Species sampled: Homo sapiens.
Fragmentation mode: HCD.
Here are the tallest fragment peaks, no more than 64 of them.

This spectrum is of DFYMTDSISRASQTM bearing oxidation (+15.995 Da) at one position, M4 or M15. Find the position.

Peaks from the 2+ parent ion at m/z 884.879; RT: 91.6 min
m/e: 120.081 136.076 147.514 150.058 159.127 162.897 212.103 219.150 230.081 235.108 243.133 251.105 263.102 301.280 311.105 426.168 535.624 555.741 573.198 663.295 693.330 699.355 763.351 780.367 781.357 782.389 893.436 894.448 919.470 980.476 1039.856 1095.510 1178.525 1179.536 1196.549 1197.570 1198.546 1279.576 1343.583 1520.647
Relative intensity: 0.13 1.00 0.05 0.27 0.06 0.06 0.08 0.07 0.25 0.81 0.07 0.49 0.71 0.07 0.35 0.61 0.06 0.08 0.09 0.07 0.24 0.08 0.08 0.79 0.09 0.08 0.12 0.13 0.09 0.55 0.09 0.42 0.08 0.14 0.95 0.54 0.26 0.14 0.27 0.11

The modification is assigned to M4: DFYM(+15.99)TDSISRASQTM. The site that agrees with y7 at 780.367, y9 at 980.476 and y11 at 1196.549 is M4 and not M15.

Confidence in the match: 0.99
Identified fragments:
* 150.06 = y1
* 251.11 = y2
* 693.33 = y6
* 780.37 = y7
* 893.44 = y8
* 980.48 = y9
* 1095.51 = y10
* 1196.55 = y11
* 1343.58 = y12
* 263.10 = b2
* 426.17 = b3
* 573.20 = b4
* 1178.53 = y11-H2O
* 1179.54 = y11-NH3
* 663.30 = y12-H2O 2+
* 235.11 = a2
* 311.11 = YM(+15.99) internal
* 120.08 = F immonium
* 136.08 = Y immonium